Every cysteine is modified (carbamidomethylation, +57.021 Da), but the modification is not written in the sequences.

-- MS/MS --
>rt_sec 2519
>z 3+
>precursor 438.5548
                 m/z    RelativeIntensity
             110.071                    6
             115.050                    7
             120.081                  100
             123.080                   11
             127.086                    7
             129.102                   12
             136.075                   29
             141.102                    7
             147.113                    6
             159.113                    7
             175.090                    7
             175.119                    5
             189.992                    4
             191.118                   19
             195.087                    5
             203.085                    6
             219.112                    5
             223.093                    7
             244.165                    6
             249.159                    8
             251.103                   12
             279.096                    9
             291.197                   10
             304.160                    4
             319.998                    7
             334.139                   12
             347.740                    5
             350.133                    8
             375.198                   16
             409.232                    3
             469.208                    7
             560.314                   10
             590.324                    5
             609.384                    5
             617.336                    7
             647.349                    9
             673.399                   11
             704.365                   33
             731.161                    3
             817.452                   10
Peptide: FADYISK[GG]ARE
Probability: 0.99
Modifications: a diglycine remnant of ubiquitin on K7; Error: +1.1 ppm; Protein: PRA1 family protein 3 (Arl6ip5, Q8R5J9); Protein positions: 179-188; Protein's organism: Mus musculus
Fragment matches: imm(F) at 120.081; imm(Y) at 136.075; a(2) at 191.118; b(2) at 219.112; internal DY-CO at 251.103; internal DY at 279.096; y(2) at 304.160; b(3) at 334.139; internal ADY at 350.133; y(3) at 375.198; y(6)++ at 409.232; y(4) at 617.336; y(5) at 704.365; y(6) at 817.452

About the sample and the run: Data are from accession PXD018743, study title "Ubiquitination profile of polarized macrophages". The sample is from Mus musculus. For digestion, trypsin was used. Which instrument and fragmentation? Q Exactive and HCD.